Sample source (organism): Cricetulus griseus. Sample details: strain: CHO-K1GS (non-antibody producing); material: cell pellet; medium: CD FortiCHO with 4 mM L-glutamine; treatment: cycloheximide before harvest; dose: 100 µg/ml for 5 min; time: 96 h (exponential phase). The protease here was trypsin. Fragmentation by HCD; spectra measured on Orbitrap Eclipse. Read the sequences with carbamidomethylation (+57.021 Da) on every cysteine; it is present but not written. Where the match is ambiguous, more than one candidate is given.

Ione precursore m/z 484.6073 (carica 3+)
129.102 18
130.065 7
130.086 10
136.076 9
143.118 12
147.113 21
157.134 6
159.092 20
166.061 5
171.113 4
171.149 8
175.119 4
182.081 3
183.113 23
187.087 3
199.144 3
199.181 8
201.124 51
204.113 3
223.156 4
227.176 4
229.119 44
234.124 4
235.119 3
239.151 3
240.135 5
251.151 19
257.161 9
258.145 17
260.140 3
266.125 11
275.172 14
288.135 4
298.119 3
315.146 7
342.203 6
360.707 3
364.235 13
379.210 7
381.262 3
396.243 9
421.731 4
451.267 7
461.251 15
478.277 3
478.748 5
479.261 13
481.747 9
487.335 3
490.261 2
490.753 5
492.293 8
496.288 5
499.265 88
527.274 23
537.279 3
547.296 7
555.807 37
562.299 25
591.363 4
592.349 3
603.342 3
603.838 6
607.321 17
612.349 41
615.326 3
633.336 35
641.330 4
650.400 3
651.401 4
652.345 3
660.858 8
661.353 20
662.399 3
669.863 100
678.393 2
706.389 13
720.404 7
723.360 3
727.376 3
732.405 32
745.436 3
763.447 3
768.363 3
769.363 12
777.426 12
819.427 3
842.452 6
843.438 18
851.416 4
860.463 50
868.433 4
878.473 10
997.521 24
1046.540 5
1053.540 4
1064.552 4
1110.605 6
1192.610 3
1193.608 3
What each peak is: y1 147.113, y2 275.172, y3 461.251, y4 562.299, y5 633.336, y6 732.405, y7 860.463, y8 997.521, y8^2 499.265, y9 1110.605, y9^2 555.807, y10^2 612.349, y11^2 669.863, b2 229.119, b3 342.203, b5 592.349, b6 720.404, b6^2 360.707, b9^2 496.288, y1-H2O 129.102, y1-NH3 130.086, y2-H2O 257.161, y2-NH3 258.145, y5-H2O 615.326, y7-H2O 842.452, y7-NH3 843.438, y7-H2O^2 421.731, y8-H2O^2 490.261, y8-NH3^2 490.753, y9-NH3^2 547.296, y10-H2O^2 603.342, y10-NH3^2 603.838, y11-H2O^2 660.858, y11-NH3^2 661.353, a2 201.124, int VA-CO 143.118, int VA 171.113, int IL-CO 199.181, int LH-CO 223.156, int IL 227.176, int LH 251.151, int TW-CO 260.140, int HQ 266.125, int TW 288.135, int WQ 315.146, int ILH 364.235, int LHQ 379.210, int LHQV 478.277, int DILH 479.261, int ILHQ 492.293, immonium W 159.092
Assignment: LDILHQVATWQK
Match confidence: 0.99
Formula: C67H106N18O18 | Error: +4.7 ppm | Intensity explained: 76% | Protein's organism: Cricetulus griseus | Residues the ladder does not order: none